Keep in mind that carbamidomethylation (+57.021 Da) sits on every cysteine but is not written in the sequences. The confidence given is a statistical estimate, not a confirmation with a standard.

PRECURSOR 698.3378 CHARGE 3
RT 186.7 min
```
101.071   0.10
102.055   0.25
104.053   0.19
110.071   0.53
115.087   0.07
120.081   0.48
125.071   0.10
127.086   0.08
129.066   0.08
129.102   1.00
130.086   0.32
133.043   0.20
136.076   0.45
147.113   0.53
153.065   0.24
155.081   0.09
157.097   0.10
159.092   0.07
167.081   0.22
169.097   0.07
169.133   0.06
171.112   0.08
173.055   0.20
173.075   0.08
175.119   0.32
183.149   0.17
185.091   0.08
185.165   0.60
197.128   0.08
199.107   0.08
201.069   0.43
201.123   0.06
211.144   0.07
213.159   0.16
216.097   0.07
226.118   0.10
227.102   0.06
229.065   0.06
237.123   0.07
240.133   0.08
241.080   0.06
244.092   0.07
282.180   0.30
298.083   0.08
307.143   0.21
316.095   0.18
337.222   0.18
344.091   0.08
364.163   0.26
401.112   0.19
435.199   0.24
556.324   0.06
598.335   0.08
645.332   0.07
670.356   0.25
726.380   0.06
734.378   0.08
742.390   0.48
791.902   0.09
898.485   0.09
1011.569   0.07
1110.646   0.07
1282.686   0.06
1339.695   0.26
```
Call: VLS(ph)MDGAGGDVLRPPLAGCK
Probability: 99%
Monoisotopic mass: 2091.9846 Da | Precursor mass error: +3.3 ppm | Share of listed intensity explained: 48% | Cleavages seen: 14 of 19 | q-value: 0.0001 | Protein: Pecanex-like protein 3 (PCNX3, Q9H6A9) | Residues: 503-522 | Order not shown by the fragments: V1-L2, S3-M4, G6-A7, G9-D10, P15-L16
Peak identities: 129.102 (y1-H2O+); 185.165 (a2+); 147.113 (y1+); 742.390 (y7+); 130.086 (y1-NH3+); 282.180 (b3-H3PO4+); 1339.695 (y13+); 364.163 (y3+); 670.356 (y13++); 435.199 (y4+); 307.143 (y2+); 133.043 (imm C(cam)); 104.053 (imm M); 213.159 (b2+); 791.902 (y16++); 898.485 (y8+); 734.378 (y15++); 1110.646 (y10+); 1011.569 (y9+); 244.092 (int DGA); 645.332 (y6+); 1282.686 (y12+)

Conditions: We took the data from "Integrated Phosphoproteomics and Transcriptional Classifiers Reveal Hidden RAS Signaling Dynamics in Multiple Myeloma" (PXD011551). The sample was taken from Homo sapiens. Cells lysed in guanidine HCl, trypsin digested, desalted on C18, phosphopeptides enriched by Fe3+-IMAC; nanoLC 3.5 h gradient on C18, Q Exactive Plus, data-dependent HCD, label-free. Recorded for this sample: health: multiple myeloma; strain: MM.1S; extract: phosphopeptide enrichment (Fe3+-IMAC). Protease for the digest: trypsin. The peptide ions were fragmented by HCD; the mass spectrometer was Q Exactive Plus.